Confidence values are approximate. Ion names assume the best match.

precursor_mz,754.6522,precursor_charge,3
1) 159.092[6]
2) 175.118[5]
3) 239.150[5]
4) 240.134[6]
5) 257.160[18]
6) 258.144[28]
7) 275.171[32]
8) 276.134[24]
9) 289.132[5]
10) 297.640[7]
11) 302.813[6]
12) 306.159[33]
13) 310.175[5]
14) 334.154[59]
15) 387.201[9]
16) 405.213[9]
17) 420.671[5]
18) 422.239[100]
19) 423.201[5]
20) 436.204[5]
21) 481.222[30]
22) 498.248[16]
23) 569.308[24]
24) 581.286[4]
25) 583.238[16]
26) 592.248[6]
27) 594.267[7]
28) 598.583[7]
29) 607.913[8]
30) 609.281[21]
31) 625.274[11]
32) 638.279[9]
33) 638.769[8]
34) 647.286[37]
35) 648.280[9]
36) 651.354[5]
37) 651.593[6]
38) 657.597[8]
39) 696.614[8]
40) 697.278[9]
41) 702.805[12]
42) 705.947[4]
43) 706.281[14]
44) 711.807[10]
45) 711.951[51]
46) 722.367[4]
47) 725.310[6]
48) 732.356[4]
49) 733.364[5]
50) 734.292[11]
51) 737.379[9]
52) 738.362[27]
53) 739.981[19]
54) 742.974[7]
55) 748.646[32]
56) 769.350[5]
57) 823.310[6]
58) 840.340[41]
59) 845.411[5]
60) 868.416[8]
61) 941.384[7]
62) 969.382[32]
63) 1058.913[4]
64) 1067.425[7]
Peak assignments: no assignments
Proposed peptide: unidentified
Precursor neutral mass: 2260.935 Da

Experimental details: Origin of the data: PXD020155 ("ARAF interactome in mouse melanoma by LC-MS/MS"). Organism(s): Mus musculus. Peptides were generated by digestion with trypsin. MS instrument: Q Exactive HF-X | fragmentation: HCD.